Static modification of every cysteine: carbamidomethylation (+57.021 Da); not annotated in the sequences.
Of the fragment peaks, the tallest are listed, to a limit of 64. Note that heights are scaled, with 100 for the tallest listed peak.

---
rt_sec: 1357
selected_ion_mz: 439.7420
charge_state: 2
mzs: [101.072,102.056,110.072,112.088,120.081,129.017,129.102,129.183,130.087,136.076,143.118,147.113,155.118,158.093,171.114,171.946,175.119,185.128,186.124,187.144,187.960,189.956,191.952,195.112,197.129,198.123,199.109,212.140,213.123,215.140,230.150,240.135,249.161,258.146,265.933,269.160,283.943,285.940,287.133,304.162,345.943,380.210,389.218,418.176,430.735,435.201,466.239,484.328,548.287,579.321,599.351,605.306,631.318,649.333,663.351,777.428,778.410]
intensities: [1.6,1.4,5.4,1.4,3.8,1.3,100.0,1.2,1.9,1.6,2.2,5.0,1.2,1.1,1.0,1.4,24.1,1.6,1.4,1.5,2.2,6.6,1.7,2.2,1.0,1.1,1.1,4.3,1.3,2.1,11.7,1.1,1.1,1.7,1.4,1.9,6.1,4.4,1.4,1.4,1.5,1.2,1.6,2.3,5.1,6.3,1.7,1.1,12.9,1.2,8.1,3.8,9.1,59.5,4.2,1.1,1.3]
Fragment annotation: 175.119 = y1 +R, 304.162 = y2 +E, 435.201 = y3 +M, 548.287 = y4 +L, 649.333 = y5 +T, 777.428 = y6 +K, 389.218 = y6++, 230.150 = b2 +TK, 158.093 = y1-NH3, 287.133 = y2-NH3, 418.176 = y3-NH3, 631.318 = y5-H2O, 380.210 = y6-H2O++, 212.140 = b2-H2O, 213.123 = b2-NH3, 430.735 = p-H2O++, 187.144 = internal TL-CO, 197.129 = internal TL-H2O, 215.140 = internal TL, 102.056 = imm(E), 112.088 = imm(R-NH3)
Putative peptide: TKTLMER
How sure: near certain, 99%
Chemical formula: C36H67N11O12S; Theoretical neutral mass: 877.4691 Da; Mass error: +0.4 ppm; Intensity explained: 45%; Backbone bonds with an ion: 6 of 6; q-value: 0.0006; Organism: Homo sapiens; Measured neutral mass: 877.469 Da; Residues the ladder does not order: none

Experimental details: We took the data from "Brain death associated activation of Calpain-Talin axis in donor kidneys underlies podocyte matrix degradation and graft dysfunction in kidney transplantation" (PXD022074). The sample was obtained from Homo sapiens. The sample: run type: fraction series; material: kidney cortex biopsy, pooled; fraction: gel slice 10. Proteins were proteolysed with trypsin. Spectra from Q Exactive HF.